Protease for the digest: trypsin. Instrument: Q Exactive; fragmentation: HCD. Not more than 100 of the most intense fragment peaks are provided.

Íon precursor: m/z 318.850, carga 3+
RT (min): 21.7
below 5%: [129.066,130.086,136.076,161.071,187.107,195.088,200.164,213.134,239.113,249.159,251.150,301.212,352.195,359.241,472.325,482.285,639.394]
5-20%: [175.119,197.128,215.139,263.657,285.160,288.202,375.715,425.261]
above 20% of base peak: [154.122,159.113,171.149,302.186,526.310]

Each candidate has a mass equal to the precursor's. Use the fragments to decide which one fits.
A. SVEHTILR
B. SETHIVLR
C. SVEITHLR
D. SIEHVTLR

(C)
Matched b and y fragment ions: 4 for A, 2 for B, 8 for C and 2 for D.

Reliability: 99%
Ions assigned: 159.113 [a2], 175.119 [y1], 187.107 [b2], 213.134 [y3 2+], 263.657 [y4 2+], 288.202 [y2], 352.195 [internal-ITH], 375.715 [y6-H2O 2+], 425.261 [y3], 526.310 [y4], 639.394 [y5]